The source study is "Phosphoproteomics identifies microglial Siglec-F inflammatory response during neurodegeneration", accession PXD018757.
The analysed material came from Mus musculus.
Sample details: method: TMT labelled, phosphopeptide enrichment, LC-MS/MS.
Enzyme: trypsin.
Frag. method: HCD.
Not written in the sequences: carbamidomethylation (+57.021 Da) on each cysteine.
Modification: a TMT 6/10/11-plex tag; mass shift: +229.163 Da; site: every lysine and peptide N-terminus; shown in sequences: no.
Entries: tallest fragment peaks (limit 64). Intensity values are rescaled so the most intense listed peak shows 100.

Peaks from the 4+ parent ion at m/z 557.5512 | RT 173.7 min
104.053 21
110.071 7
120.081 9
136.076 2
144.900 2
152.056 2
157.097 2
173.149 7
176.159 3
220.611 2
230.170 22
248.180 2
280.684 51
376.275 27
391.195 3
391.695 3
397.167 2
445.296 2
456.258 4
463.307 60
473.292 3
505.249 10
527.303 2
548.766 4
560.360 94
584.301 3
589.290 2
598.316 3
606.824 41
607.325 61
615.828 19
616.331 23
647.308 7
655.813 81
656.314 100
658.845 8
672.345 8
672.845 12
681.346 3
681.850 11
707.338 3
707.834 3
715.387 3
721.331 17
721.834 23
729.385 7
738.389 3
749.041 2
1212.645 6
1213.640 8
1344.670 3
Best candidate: S[+79.9663]LDRLDSVDMLLPSK, 0.99
Elemental formula: C88[13C]8H166N21[15N]2O32PS; Monoisotopic mass: 2226.1737 Da; Protein: Disks large-associated protein 4 (Dlgap4, B1AZP2); Residues: 415-429; Species: Mus musculus; Precursor neutral mass: 2226.176 Da
Matched peaks:
104.053 21 imm M
110.071 7 ?
120.081 9 ?
136.076 2 ?
144.900 2 ?
152.056 2 ?
157.097 2 ?
173.149 7 ?
176.159 3 ?
220.611 2 ?
230.170 22 whole tag
248.180 2 ?
280.684 51 y(3)++
376.275 27 y(1)
391.195 3 b(4)++
391.695 3 ?
397.167 2 b(1)
445.296 2 y(2)-H2O
456.258 4 b(6)-H3PO4++
463.307 60 y(2)
473.292 3 ?
505.249 10 b(6)++
527.303 2 b(3)-H3PO4
548.766 4 b(7)++
560.360 94 y(3)
584.301 3 ?
589.290 2 b(8)-H2O++
598.316 3 ?
606.824 41 b(9)-H3PO4++
607.325 61 b(9)-H3PO4++ isotope
615.828 19 ?
616.331 23 ?
647.308 7 ?
655.813 81 b(9)++
656.314 100 b(9)++ isotope
658.845 8 y(10)-NH3++
672.345 8 b(10)-H3PO4++
672.845 12 b(10)-H3PO4++ isotope
681.346 3 ?
681.850 11 ?
707.338 3 ?
707.834 3 ?
715.387 3 y(11)-NH3++
721.331 17 b(10)++
721.834 23 b(10)++ isotope
729.385 7 ?
738.389 3 ?
749.041 2 ?
1212.645 6 b(9)-H3PO4
1213.640 8 b(9)-H3PO4 isotope
1344.670 3 ?